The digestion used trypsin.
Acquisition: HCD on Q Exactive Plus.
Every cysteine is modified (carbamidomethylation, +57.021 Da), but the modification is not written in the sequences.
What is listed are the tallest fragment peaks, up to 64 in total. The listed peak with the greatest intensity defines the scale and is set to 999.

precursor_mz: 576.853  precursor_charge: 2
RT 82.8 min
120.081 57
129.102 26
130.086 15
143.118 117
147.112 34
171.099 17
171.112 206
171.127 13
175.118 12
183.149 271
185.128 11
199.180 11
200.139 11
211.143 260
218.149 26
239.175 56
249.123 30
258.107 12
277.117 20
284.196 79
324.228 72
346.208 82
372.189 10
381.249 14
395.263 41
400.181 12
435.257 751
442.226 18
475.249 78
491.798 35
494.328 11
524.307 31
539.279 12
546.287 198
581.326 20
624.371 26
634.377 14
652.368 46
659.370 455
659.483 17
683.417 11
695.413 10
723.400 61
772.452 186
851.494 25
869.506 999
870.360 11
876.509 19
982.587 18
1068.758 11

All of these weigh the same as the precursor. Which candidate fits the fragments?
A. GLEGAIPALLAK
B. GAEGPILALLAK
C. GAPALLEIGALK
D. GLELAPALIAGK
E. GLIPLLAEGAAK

Candidate E: GLIPLLAEGAAK. How many b and y ions does each candidate match? 5 for A, 3 for B, 2 for C, 6 for D and 15 for E.

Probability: 0.99
Fragment ions: y1 = 147.112, y2 = 218.149, y4 = 346.208, y5 = 475.249, y6 = 546.287, y7 = 659.370, y8 = 772.452, y9 = 869.506, y9^2 = 435.257, y10 = 982.587, y10^2 = 491.798, b2 = 171.112, b3 = 284.196, b4 = 381.249, b5 = 494.328, y1-H2O = 129.102, y1-NH3 = 130.086, y2-H2O = 200.139, y9-H2O = 851.494, a2 = 143.118, int IP-CO = 183.149, int LA = 185.128, int IP = 211.143, int AEG = 258.107, int LIP = 324.228, int PLLA = 395.263, int PLLAE = 524.307, int PLLAEG = 581.326